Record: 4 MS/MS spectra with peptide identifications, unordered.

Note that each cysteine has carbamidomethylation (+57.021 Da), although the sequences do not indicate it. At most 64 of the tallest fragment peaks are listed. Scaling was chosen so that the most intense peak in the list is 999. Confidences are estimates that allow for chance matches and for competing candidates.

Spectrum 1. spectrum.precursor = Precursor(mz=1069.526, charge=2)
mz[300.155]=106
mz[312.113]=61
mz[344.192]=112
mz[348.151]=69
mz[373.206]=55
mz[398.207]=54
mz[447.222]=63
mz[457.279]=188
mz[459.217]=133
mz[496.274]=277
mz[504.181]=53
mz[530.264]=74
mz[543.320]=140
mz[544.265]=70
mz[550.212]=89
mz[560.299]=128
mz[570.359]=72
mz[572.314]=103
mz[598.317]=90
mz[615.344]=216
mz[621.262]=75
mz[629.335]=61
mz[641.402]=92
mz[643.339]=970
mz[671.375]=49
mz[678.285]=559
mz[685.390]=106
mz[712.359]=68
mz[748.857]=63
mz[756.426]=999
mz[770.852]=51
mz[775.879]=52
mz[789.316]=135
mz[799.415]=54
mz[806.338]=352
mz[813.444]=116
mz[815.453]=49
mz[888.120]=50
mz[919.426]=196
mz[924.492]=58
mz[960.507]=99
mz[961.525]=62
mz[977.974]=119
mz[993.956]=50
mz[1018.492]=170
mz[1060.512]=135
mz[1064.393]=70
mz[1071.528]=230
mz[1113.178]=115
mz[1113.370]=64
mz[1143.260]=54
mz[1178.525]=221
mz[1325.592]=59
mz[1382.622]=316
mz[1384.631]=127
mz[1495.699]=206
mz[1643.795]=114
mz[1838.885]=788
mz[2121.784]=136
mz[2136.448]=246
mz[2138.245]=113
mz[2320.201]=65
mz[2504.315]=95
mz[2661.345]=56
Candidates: {"LADPVFIGFCVLQGADCGAK": "confident"}
Formula: C95H148N24O28S2
Explained intensity: 62%
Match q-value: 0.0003
Species: Mus musculus
Neutral mass: 2137.037 Da
Interpreted peaks:
mz[300.155]=106 [b3]
mz[312.113]=61 [unassigned]
mz[344.192]=112 [unassigned]
mz[348.151]=69 [unassigned]
mz[373.206]=55 [unassigned]
mz[398.207]=54 [unassigned]
mz[447.222]=63 [unassigned]
mz[457.279]=188 [PVFI internal]
mz[459.217]=133 [unassigned]
mz[496.274]=277 [b5]
mz[504.181]=53 [unassigned]
mz[530.264]=74 [unassigned]
mz[543.320]=140 [unassigned]
mz[544.265]=70 [unassigned]
mz[550.212]=89 [unassigned]
mz[560.299]=128 [unassigned]
mz[570.359]=72 [unassigned]
mz[572.314]=103 [unassigned]
mz[598.317]=90 [unassigned]
mz[615.344]=216 [a6]
mz[621.262]=75 [y6]
mz[629.335]=61 [unassigned]
mz[641.402]=92 [unassigned]
mz[643.339]=970 [b6]
mz[671.375]=49 [unassigned]
mz[678.285]=559 [y7]
mz[685.390]=106 [unassigned]
mz[712.359]=68 [unassigned]
mz[748.857]=63 [unassigned]
mz[756.426]=999 [b7]
mz[770.852]=51 [unassigned]
mz[775.879]=52 [unassigned]
mz[789.316]=135 [y8-17]
mz[799.415]=54 [unassigned]
mz[806.338]=352 [y8]
mz[813.444]=116 [b8]
mz[815.453]=49 [unassigned]
mz[888.120]=50 [unassigned]
mz[919.426]=196 [y9]
mz[924.492]=58 [unassigned]
mz[960.507]=99 [b9]
mz[961.525]=62 [unassigned]
mz[977.974]=119 [unassigned]
mz[993.956]=50 [unassigned]
mz[1018.492]=170 [y10]
mz[1060.512]=135 [precursor-18^2+]
mz[1064.393]=70 [unassigned]
mz[1071.528]=230 [unassigned]
mz[1113.178]=115 [unassigned]
mz[1113.370]=64 [unassigned]
mz[1143.260]=54 [unassigned]
mz[1178.525]=221 [y11]
mz[1325.592]=59 [y12]
mz[1382.622]=316 [y13]
mz[1384.631]=127 [unassigned]
mz[1495.699]=206 [y14]
mz[1643.795]=114 [unassigned]
mz[1838.885]=788 [y17]
mz[2121.784]=136 [unassigned]
mz[2136.448]=246 [unassigned]
mz[2138.245]=113 [unassigned]
mz[2320.201]=65 [unassigned]
mz[2504.315]=95 [unassigned]
mz[2661.345]=56 [unassigned]

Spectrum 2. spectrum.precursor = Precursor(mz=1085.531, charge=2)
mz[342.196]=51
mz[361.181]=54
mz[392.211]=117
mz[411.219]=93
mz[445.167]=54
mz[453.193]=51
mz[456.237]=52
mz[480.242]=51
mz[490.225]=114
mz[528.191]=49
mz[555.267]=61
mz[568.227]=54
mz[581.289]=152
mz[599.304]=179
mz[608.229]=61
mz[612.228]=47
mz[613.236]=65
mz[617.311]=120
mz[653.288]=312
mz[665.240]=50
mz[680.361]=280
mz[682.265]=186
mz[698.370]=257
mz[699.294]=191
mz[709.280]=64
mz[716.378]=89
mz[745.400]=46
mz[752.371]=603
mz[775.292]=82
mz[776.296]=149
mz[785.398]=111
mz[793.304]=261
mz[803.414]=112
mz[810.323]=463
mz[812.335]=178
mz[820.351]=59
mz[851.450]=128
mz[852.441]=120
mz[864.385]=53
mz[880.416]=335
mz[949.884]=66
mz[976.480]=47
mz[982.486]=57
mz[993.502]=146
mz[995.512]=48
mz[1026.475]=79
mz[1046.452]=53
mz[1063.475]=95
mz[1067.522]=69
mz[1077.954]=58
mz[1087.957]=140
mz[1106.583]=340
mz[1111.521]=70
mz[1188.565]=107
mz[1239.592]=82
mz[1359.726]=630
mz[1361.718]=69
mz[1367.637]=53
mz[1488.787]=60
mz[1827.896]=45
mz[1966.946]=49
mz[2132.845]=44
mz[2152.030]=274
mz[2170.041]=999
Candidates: {"ELVSSTVSGAQEMVSSSVSSAK": "fairly confident"}
Formula: C88H152N24O37S
Explained intensity: 35%
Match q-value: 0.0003
Species: Mus musculus
Neutral mass: 2169.047 Da
Interpreted peaks:
mz[342.196]=51 [b3]
mz[361.181]=54 [unassigned]
mz[392.211]=117 [y4]
mz[411.219]=93 [b4-18]
mz[445.167]=54 [unassigned]
mz[453.193]=51 [unassigned]
mz[456.237]=52 [unassigned]
mz[480.242]=51 [unassigned]
mz[490.225]=114 [unassigned]
mz[528.191]=49 [unassigned]
mz[555.267]=61 [unassigned]
mz[568.227]=54 [unassigned]
mz[581.289]=152 [unassigned]
mz[599.304]=179 [b6-18]
mz[608.229]=61 [unassigned]
mz[612.228]=47 [unassigned]
mz[613.236]=65 [unassigned]
mz[617.311]=120 [b6]
mz[653.288]=312 [unassigned]
mz[665.240]=50 [unassigned]
mz[680.361]=280 [unassigned]
mz[682.265]=186 [unassigned]
mz[698.370]=257 [b7-18]
mz[699.294]=191 [unassigned]
mz[709.280]=64 [unassigned]
mz[716.378]=89 [b7]
mz[745.400]=46 [unassigned]
mz[752.371]=603 [y8]
mz[775.292]=82 [unassigned]
mz[776.296]=149 [unassigned]
mz[785.398]=111 [b8-18]
mz[793.304]=261 [unassigned]
mz[803.414]=112 [b8]
mz[810.323]=463 [unassigned]
mz[812.335]=178 [unassigned]
mz[820.351]=59 [unassigned]
mz[851.450]=128 [y9]
mz[852.441]=120 [unassigned]
mz[864.385]=53 [unassigned]
mz[880.416]=335 [unassigned]
mz[949.884]=66 [unassigned]
mz[976.480]=47 [unassigned]
mz[982.486]=57 [y10]
mz[993.502]=146 [unassigned]
mz[995.512]=48 [unassigned]
mz[1026.475]=79 [unassigned]
mz[1046.452]=53 [unassigned]
mz[1063.475]=95 [unassigned]
mz[1067.522]=69 [unassigned]
mz[1077.954]=58 [unassigned]
mz[1087.957]=140 [unassigned]
mz[1106.583]=340 [unassigned]
mz[1111.521]=70 [y11]
mz[1188.565]=107 [b12]
mz[1239.592]=82 [y12]
mz[1359.726]=630 [unassigned]
mz[1361.718]=69 [unassigned]
mz[1367.637]=53 [y14]
mz[1488.787]=60 [unassigned]
mz[1827.896]=45 [unassigned]
mz[1966.946]=49 [unassigned]
mz[2132.845]=44 [unassigned]
mz[2152.030]=274 [unassigned]
mz[2170.041]=999 [precursor]

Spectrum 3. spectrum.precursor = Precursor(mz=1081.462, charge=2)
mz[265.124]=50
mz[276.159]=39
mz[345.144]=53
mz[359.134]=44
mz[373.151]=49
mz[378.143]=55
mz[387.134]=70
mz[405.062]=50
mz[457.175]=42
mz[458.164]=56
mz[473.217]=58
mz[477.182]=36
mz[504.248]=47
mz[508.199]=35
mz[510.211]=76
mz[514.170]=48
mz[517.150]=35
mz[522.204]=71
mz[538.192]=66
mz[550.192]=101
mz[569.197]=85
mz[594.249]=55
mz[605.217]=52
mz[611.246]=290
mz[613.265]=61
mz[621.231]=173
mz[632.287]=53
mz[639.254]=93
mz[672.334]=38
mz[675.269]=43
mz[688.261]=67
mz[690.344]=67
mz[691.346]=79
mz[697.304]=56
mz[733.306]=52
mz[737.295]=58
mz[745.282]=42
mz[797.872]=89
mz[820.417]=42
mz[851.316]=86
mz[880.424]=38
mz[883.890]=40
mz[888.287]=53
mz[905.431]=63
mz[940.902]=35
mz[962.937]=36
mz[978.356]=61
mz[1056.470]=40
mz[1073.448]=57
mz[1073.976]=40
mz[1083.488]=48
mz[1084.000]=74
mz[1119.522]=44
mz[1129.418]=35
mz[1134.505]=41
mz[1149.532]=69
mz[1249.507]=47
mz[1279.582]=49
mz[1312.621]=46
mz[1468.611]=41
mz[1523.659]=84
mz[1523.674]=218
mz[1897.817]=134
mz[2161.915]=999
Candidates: {"YTMGDAPDYDRSQWLSEK": "fairly confident", "YTMGDAPDYDQSQWLNEK at M+1": "doubtful"}
The evidence is split between these peptides.
Formula: C94H136N24O33S
Explained intensity: 27%
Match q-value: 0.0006
Neutral mass: 2160.909 Da
Interpreted peaks for the first candidate:
mz[265.124]=50 [unassigned]
mz[276.159]=39 [y2]
mz[345.144]=53 [unassigned]
mz[359.134]=44 [unassigned]
mz[373.151]=49 [unassigned]
mz[378.143]=55 [b3-18]
mz[387.134]=70 [unassigned]
mz[405.062]=50 [unassigned]
mz[457.175]=42 [unassigned]
mz[458.164]=56 [unassigned]
mz[473.217]=58 [unassigned]
mz[477.182]=36 [unassigned]
mz[504.248]=47 [unassigned]
mz[508.199]=35 [unassigned]
mz[510.211]=76 [unassigned]
mz[514.170]=48 [unassigned]
mz[517.150]=35 [unassigned]
mz[522.204]=71 [unassigned]
mz[538.192]=66 [unassigned]
mz[550.192]=101 [b5-18]
mz[569.197]=85 [unassigned]
mz[594.249]=55 [unassigned]
mz[605.217]=52 [unassigned]
mz[611.246]=290 [a6]
mz[613.265]=61 [unassigned]
mz[621.231]=173 [b6-18]
mz[632.287]=53 [unassigned]
mz[639.254]=93 [b6]
mz[672.334]=38 [unassigned]
mz[675.269]=43 [unassigned]
mz[688.261]=67 [unassigned]
mz[690.344]=67 [unassigned]
mz[691.346]=79 [unassigned]
mz[697.304]=56 [unassigned]
mz[733.306]=52 [unassigned]
mz[737.295]=58 [unassigned]
mz[745.282]=42 [unassigned]
mz[797.872]=89 [y13^2+]
mz[820.417]=42 [unassigned]
mz[851.316]=86 [b8]
mz[880.424]=38 [unassigned]
mz[883.890]=40 [y15^2+]
mz[888.287]=53 [unassigned]
mz[905.431]=63 [unassigned]
mz[940.902]=35 [y16-17^2+]
mz[962.937]=36 [unassigned]
mz[978.356]=61 [unassigned]
mz[1056.470]=40 [unassigned]
mz[1073.448]=57 [unassigned]
mz[1073.976]=40 [unassigned]
mz[1083.488]=48 [unassigned]
mz[1084.000]=74 [unassigned]
mz[1119.522]=44 [unassigned]
mz[1129.418]=35 [b10]
mz[1134.505]=41 [unassigned]
mz[1149.532]=69 [unassigned]
mz[1249.507]=47 [unassigned]
mz[1279.582]=49 [unassigned]
mz[1312.621]=46 [unassigned]
mz[1468.611]=41 [unassigned]
mz[1523.659]=84 [unassigned]
mz[1523.674]=218 [y12]
mz[1897.817]=134 [y16]
mz[2161.915]=999 [unassigned]

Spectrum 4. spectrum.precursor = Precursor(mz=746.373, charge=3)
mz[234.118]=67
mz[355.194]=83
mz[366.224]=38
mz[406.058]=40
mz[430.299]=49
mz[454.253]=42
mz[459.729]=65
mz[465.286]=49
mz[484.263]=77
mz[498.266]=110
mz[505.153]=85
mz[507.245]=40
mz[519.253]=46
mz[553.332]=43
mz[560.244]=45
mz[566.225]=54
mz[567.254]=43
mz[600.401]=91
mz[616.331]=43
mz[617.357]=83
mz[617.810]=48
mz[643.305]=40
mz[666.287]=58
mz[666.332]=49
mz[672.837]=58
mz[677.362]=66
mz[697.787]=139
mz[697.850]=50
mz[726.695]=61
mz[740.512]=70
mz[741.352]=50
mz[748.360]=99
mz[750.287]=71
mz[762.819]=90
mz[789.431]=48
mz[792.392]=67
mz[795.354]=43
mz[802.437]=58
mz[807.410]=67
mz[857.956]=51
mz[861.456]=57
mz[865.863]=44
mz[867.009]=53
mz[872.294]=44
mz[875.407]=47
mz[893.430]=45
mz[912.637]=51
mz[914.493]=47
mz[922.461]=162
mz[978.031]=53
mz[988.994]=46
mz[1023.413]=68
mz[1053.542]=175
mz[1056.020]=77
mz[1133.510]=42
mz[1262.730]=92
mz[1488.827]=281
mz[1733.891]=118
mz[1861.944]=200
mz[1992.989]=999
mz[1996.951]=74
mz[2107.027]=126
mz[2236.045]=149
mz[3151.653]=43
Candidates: {"MLMEEDPEKYEELLQVIK": "fairly confident"}
Formula: C99H161N21O33S2
Explained intensity: 39%
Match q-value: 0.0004
Species: Mus musculus
Neutral mass: 2236.097 Da
Interpreted peaks:
mz[234.118]=67 [unassigned]
mz[355.194]=83 [unassigned]
mz[366.224]=38 [unassigned]
mz[406.058]=40 [unassigned]
mz[430.299]=49 [unassigned]
mz[454.253]=42 [unassigned]
mz[459.729]=65 [unassigned]
mz[465.286]=49 [unassigned]
mz[484.263]=77 [unassigned]
mz[498.266]=110 [unassigned]
mz[505.153]=85 [unassigned]
mz[507.245]=40 [unassigned]
mz[519.253]=46 [unassigned]
mz[553.332]=43 [unassigned]
mz[560.244]=45 [unassigned]
mz[566.225]=54 [unassigned]
mz[567.254]=43 [unassigned]
mz[600.401]=91 [y5]
mz[616.331]=43 [unassigned]
mz[617.357]=83 [unassigned]
mz[617.810]=48 [unassigned]
mz[643.305]=40 [unassigned]
mz[666.287]=58 [unassigned]
mz[666.332]=49 [unassigned]
mz[672.837]=58 [unassigned]
mz[677.362]=66 [unassigned]
mz[697.787]=139 [unassigned]
mz[697.850]=50 [unassigned]
mz[726.695]=61 [unassigned]
mz[740.512]=70 [unassigned]
mz[741.352]=50 [unassigned]
mz[748.360]=99 [unassigned]
mz[750.287]=71 [unassigned]
mz[762.819]=90 [b12^2+]
mz[789.431]=48 [unassigned]
mz[792.392]=67 [unassigned]
mz[795.354]=43 [unassigned]
mz[802.437]=58 [y13^2+]
mz[807.410]=67 [unassigned]
mz[857.956]=51 [y14-18^2+]
mz[861.456]=57 [unassigned]
mz[865.863]=44 [unassigned]
mz[867.009]=53 [unassigned]
mz[872.294]=44 [unassigned]
mz[875.407]=47 [unassigned]
mz[893.430]=45 [unassigned]
mz[912.637]=51 [unassigned]
mz[914.493]=47 [unassigned]
mz[922.461]=162 [y15-18^2+]
mz[978.031]=53 [unassigned]
mz[988.994]=46 [unassigned]
mz[1023.413]=68 [unassigned]
mz[1053.542]=175 [y17^2+]
mz[1056.020]=77 [unassigned]
mz[1133.510]=42 [unassigned]
mz[1262.730]=92 [y10]
mz[1488.827]=281 [y12]
mz[1733.891]=118 [unassigned]
mz[1861.944]=200 [y15]
mz[1992.989]=999 [y16]
mz[1996.951]=74 [unassigned]
mz[2107.027]=126 [unassigned]
mz[2236.045]=149 [unassigned]
mz[3151.653]=43 [unassigned]

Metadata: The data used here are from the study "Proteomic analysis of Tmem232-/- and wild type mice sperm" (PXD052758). The sample analysed here came from Mus musculus. Proteins were cut into peptides with trypsin. Spectrometer: timsTOF Pro. Charge deconvolution was applied to those fragments whose charge was readable.